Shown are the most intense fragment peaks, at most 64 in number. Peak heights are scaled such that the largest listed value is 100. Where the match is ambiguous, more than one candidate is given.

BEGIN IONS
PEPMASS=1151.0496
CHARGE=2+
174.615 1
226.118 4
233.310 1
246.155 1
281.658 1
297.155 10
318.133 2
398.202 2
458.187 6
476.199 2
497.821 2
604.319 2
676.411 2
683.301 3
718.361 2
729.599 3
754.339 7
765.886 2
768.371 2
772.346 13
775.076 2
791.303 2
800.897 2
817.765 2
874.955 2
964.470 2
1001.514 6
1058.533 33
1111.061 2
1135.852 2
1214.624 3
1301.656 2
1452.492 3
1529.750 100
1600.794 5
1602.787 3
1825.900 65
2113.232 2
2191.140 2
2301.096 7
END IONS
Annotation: 226.12 internal PQ, 246.16 y2, 297.16 internal PQA, 398.20 internal TPQA, 458.19 b5-H2O, 476.20 b5, 604.32 y6, 683.30 b7-H2O, 718.36 y8, 754.34 b8-H2O, 772.35 b8, 800.90 y18^2, 1001.51 y11, 1058.53 y12, 1214.62 y14, 1301.66 y15, 1529.75 y17, 1600.79 y18, 1825.90 y20, 2301.10 precursor
Suggested sequence: TGSETPQAPMSGVGPVSGGPGGFGR[Methyl] - 0.40
Observed mass: 2300.085 Da

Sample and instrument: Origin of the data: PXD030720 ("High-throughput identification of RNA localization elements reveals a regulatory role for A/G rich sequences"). The sample was prepared from Mus musculus. Experimental condition: material: RNA pull-down eluate from differentiated neuronal cell lysate; extract: desthiobiotinylated RNA affinity purification. The digesting enzyme was trypsin. These spectra were measured on Q Exactive HF. Note that fragments of known charge are reported as if singly charged.